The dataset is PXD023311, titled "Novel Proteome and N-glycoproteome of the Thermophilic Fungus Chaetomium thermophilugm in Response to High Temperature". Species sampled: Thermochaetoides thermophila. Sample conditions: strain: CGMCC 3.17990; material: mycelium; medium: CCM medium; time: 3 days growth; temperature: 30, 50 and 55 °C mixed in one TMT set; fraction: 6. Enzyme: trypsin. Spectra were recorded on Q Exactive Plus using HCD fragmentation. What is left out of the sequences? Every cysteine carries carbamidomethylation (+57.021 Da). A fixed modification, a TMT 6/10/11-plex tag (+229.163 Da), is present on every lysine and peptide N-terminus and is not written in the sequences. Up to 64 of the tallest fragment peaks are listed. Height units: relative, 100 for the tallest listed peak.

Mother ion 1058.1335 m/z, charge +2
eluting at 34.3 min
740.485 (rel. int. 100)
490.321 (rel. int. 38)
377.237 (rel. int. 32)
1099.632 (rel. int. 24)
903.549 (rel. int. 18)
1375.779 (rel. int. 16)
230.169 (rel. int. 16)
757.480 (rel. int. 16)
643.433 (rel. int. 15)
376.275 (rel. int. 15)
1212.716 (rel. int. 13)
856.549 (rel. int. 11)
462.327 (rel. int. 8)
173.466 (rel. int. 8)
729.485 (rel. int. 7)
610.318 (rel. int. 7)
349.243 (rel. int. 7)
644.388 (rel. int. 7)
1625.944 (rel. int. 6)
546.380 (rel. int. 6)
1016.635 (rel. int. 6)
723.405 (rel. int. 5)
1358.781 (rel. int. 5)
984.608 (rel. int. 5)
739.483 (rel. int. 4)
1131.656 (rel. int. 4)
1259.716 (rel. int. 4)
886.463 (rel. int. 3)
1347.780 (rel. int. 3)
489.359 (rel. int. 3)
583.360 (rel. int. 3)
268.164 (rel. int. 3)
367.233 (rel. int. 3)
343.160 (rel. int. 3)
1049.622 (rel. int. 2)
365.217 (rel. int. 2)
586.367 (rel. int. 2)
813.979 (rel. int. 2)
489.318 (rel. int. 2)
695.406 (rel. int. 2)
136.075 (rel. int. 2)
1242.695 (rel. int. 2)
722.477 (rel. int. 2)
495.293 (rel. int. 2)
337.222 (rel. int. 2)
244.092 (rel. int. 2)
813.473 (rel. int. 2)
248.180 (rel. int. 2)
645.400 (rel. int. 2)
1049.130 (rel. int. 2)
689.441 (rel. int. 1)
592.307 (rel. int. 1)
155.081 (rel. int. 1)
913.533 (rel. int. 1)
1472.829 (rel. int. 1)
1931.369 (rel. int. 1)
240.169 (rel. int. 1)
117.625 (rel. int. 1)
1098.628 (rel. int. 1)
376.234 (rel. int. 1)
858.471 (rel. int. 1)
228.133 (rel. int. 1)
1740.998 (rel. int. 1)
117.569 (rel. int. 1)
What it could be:
- FLPGIVQDIYPPGIK	near certain
Precursor mass error: -1.0 ppm
Intensity explained: 88%
From protein: MIF4G domain-containing protein (CTHT_0071550, G0SFP0)
Location: 967-981
Neutral mass: 2114.252 Da
Residues the ladder does not order: P3-I5
Fragment matches: 740.485 y5; 490.321 b2; 377.237 b1; 1099.632 b8; 903.549 y6; 1375.779 b10; 230.169 cleaved tag; 757.480 b5; 643.433 y4; 376.275 y1; 1212.716 b9; 856.549 b6; 462.327 a2; 729.485 a5; 610.318 PGIVQD internal; 349.243 a1; 1625.944 y13; 546.380 y3; 1016.635 y7; 1358.781 y10; 984.608 b7; 1131.656 y8; 1259.716 y9; 1347.780 a10; 489.359 y2; 268.164 LPG internal; 367.233 PGIV internal; 343.160 VQD internal; 1049.622 precursor-NH3²⁺; 365.217 PPGI internal; 813.979 y13²⁺ 13C; 136.075 immonium Y; 1242.695 y9-NH3; 495.293 PGIVQ internal; 244.092 QD internal; 813.473 y13²⁺; 1049.130 precursor-H2O²⁺; 155.081 PG internal; 1472.829 b11; 228.133 VQ internal